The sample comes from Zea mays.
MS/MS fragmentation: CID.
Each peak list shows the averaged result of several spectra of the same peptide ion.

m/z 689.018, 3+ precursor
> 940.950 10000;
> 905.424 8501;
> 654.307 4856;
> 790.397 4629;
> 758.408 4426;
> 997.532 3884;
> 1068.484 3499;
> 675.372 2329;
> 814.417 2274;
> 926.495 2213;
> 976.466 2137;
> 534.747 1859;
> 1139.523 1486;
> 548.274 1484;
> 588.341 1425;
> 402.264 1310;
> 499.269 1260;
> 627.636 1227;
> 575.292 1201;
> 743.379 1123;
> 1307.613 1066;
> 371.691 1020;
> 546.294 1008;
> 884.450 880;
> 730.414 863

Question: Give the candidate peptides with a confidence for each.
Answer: LAPEHPLPAAYDDSWAALK
Assignment confidence: 0.99

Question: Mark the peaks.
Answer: [(402.264, "y4"), (499.269, "b10++"), (534.747, "y9++"), (548.274, "b5"), (588.341, "y5"), (627.636, "y17+++"), (654.307, "y12++"), (675.372, "y6"), (730.414, "a7"), (758.408, "b7"), (790.397, "y7"), (905.424, "y8"), (926.495, "b9"), (940.950, "y17++"), (976.466, "y18++"), (997.532, "b10"), (1068.484, "y9"), (1139.523, "y10"), (1307.613, "y12")]